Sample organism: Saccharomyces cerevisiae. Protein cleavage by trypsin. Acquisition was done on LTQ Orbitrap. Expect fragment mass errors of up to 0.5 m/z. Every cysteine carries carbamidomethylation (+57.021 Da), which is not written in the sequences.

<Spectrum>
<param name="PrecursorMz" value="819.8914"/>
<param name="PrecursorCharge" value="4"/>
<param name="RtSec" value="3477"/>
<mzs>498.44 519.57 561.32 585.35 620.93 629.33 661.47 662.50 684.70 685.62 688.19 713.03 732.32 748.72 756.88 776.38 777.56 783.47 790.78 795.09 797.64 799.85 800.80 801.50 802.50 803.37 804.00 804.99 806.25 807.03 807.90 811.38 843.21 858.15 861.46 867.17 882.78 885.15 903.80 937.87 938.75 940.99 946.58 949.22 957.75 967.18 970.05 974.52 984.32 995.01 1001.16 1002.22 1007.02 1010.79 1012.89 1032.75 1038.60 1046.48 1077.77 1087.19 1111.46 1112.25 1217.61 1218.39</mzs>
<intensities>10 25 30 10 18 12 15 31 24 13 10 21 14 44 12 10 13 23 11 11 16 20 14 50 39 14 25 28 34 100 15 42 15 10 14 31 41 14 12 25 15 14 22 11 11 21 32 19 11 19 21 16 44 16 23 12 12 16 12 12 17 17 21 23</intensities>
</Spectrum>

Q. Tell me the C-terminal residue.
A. The residue is lysine (K).

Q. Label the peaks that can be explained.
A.
mz,ion
498.44,y4
661.47,y5 +Y
732.32,y6 +A
974.52,y8 +NQ
882.78,y16^2
946.58,y17^2 +Q
1010.79,y18^2 +Q
1111.46,y20^2 +MA
1217.61,y22^2 +PD
970.05,y26^3

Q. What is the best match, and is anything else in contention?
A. QLQAQHHPDMAQQGSEQSSTLNQAYHTLK (near certain, 99%)